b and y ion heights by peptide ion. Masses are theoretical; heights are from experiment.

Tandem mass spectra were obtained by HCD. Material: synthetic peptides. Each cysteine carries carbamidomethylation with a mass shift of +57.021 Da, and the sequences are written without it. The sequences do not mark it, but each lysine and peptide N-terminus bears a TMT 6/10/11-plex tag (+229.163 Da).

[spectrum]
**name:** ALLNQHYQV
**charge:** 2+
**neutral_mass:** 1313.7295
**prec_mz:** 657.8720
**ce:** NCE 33
ProductMz Abund annotation
453.772 1.000 b6^2+
769.477 0.860 b5
535.303 0.570 b7^2+
599.333 0.570 b8^2+
906.536 0.230 b6
641.418 0.220 b4
527.375 0.130 b3
414.291 0.120 b2
546.267 0.080 y4
409.208 0.070 y3
246.145 0.060 y2
301.207 0.050 b1
1069.599 0.040 b7

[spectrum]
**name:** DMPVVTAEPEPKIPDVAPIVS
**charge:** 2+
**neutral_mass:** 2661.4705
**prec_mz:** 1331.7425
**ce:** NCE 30
ProductMz Abund annotation
1124.619 1.000 b17^2+
1039.566 0.570 b15^2+
933.526 0.530 b13^2+
1279.221 0.510 b20^2+
1072.555 0.460 b8
1089.100 0.420 b16^2+
1229.687 0.280 b19^2+
476.238 0.230 b2
771.427 0.230 b5
876.984 0.170 b12^2+
1298.650 0.170 b10
1364.835 0.170 y11
415.255 0.160 y4
1590.930 0.160 y13
797.440 0.150 y8
672.359 0.140 b4
345.197 0.130 b1
872.475 0.130 b6
943.512 0.120 b7
1866.045 0.060 b13
486.292 0.050 y5
1173.145 0.040 b18^2+
1719.973 0.030 y14
573.290 0.020 b3
910.524 0.020 y9
982.052 0.020 b14^2+
1094.127 0.020 y19^2+
1169.607 0.020 b9

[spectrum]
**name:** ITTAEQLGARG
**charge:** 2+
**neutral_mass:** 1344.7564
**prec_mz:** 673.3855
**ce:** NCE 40
ProductMz Abund annotation
343.254 1.000 b1
616.387 0.660 b4
745.429 0.590 b5
601.342 0.540 y6
545.350 0.480 b3
444.302 0.420 b2
873.488 0.370 b6
1003.517 0.340 y10
360.199 0.240 y4
473.283 0.210 y5
801.421 0.160 y8
902.469 0.150 y9
232.140 0.130 y2
303.178 0.100 y3
730.384 0.100 y7
1114.631 0.060 b9